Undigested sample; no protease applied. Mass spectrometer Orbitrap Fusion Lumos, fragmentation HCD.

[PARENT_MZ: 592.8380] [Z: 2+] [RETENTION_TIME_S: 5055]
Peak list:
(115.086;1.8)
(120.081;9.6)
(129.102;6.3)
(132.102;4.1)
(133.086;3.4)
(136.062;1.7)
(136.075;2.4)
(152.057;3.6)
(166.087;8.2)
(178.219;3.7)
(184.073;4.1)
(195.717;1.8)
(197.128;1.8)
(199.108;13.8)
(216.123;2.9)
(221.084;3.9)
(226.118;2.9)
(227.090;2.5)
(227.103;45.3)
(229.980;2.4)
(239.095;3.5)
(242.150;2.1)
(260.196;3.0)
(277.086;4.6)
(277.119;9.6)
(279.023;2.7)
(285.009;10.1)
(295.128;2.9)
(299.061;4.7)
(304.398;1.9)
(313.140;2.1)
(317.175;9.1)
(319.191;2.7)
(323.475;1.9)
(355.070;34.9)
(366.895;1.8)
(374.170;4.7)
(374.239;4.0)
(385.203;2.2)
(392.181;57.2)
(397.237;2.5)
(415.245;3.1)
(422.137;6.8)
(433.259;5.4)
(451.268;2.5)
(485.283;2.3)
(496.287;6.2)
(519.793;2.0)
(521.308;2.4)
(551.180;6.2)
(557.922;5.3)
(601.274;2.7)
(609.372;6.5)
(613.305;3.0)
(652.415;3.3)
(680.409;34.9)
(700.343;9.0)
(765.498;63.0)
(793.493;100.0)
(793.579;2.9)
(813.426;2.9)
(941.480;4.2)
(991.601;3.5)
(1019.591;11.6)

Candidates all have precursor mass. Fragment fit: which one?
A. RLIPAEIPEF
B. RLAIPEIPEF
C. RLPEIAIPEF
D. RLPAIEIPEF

Which one? C, RLPEIAIPEF. How many b and y ions match? 6 for A, 6 for B, 8 for C and 6 for D.

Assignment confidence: near certain, 99%
Peaks accounted for:
793.49  b7
765.50  a7
392.18  y3
227.10  internal PE
680.41  b6
199.11  internal PE-CO
1019.59  b9
277.12  y2-H2O
120.08  imm(F)
166.09  y1
609.37  b5
496.29  b4
374.17  y3-H2O
652.42  a6
295.13  y2